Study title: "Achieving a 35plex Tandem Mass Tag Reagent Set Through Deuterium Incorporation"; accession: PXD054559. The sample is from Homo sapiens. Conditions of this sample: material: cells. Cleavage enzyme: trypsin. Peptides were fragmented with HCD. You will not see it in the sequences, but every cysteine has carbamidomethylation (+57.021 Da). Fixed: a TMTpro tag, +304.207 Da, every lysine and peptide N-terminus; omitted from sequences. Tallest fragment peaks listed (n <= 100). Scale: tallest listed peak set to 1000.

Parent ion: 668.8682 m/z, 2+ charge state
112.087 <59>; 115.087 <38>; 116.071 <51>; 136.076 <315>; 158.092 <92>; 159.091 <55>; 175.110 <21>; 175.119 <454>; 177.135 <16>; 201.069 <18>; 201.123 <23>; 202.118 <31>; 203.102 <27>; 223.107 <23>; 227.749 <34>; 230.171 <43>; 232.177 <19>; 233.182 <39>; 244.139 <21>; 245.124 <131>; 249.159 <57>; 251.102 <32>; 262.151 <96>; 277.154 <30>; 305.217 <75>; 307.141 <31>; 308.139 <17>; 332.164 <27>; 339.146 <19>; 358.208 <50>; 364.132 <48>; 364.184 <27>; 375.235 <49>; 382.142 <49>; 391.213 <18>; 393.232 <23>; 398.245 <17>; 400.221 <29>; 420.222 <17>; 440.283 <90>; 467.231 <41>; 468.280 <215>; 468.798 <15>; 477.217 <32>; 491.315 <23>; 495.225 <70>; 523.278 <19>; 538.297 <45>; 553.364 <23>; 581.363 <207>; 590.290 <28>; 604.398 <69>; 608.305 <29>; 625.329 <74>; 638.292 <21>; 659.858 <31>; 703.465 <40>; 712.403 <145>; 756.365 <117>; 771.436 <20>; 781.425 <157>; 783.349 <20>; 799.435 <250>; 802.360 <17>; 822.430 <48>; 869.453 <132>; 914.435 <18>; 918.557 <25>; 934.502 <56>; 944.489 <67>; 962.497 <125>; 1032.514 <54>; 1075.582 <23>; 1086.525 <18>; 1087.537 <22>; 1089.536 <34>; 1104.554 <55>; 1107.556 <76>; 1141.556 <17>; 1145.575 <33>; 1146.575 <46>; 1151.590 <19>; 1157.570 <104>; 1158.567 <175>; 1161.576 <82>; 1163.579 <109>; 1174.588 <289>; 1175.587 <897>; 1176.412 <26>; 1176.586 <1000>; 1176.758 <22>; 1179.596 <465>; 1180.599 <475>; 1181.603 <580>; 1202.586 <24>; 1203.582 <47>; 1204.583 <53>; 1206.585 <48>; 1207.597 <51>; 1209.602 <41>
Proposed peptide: YIMSYISR [0.99]
Mods: only the fixed ones
Matched intensity: 36%
Cleavages seen: 7 of 7
Source protein: Unconventional myosin-Ie (MYO1E, Q12965)
Position in protein: 124-131
Measured neutral mass: 1335.722 Da
Stretches of unproven order: none
Interpreted peaks: 112.087 is Imm-R-NH3, 136.076 is Imm-Y, 158.092 is y1-NH3, 175.119 is y1, 244.139 is y2-H2O, 245.124 is y2-NH3, 262.151 is y2, 305.217 is cleaved tag, 332.164 is internal-IMS, 358.208 is y3-NH3, 364.132 is internal-MSY-H2O, 364.184 is internal-SYI, 375.235 is y3, 382.142 is internal-MSY, 440.283 is a1, 468.280 is b1, 495.225 is internal-IMSY, 538.297 is y4, 553.364 is a2, 581.363 is b2, 608.305 is y5-NH3, 625.329 is y5, 659.858 is p-H2O^2, 712.403 is b3, 756.365 is y6, 771.436 is a4, 781.425 is b4-H2O, 799.435 is b4, 869.453 is y7, 934.502 is a5, 944.489 is b5-H2O, 962.497 is b5, 1075.582 is b6